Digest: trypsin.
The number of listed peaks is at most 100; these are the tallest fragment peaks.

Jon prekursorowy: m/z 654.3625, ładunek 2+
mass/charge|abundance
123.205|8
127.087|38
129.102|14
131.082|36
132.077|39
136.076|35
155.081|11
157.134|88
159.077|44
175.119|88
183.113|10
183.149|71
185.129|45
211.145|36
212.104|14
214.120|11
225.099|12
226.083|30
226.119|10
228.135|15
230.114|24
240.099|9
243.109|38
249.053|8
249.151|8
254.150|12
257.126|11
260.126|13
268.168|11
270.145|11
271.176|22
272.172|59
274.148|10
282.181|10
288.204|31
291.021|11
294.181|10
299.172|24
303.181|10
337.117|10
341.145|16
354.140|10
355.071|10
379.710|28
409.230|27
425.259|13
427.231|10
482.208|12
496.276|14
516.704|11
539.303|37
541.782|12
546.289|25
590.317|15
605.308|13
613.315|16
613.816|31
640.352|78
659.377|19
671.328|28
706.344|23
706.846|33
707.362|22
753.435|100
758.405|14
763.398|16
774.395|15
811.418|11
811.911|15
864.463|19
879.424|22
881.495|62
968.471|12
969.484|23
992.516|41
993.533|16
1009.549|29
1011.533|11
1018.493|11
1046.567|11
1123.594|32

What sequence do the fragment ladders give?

For precursor m/z 654.3625 and charge 2+: neutral mass 1306.710 Da.

The y series goes from the C-terminus, and its starting value is water plus a proton (19.018):
y1 175.119: +156.101 = R
y2 288.204: +113.085 = L/I
y3 425.259: +137.055 = H
y4 539.303: +114.044 = N
y5 640.352: +101.049 = T
y6 753.435: +113.083 = L/I
y7 881.495: +128.060 = Q
y8 1009.549: +128.054 = Q
y9 1123.594: +114.045 = N
Step from the final y ion to the whole peptide (MH+): 184.12 = maybe A + L/I; order not shown

b series, N-terminal residue first, counted from a proton (1.007):
b2 185.129: +184.122 = maybe A + L/I; order not shown
b3 299.172: +114.043 = N
b4 427.231: +128.059 = Q

Combined: [184.122]NQQLTNHLR. These steps give only the mass of each gap. I and L are not distinguished.

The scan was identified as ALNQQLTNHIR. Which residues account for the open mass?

AL accounts for the 184.122 gap (calc. 184.121).
The whole peptide comes to 1306.711 Da, against 1306.710 measured.

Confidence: confident
Ion assignments: 157.134 (a2), 175.119 (y1), 185.129 (b2), 271.176 (a3), 288.204 (y2), 299.172 (b3), 425.259 (y3), 427.231 (b4), 496.276 (y8-H2O 2+), 539.303 (y4), 640.352 (y5), 753.435 (y6), 864.463 (y7-NH3), 881.495 (y7), 992.516 (y8-NH3), 1009.549 (y8), 1123.594 (y9)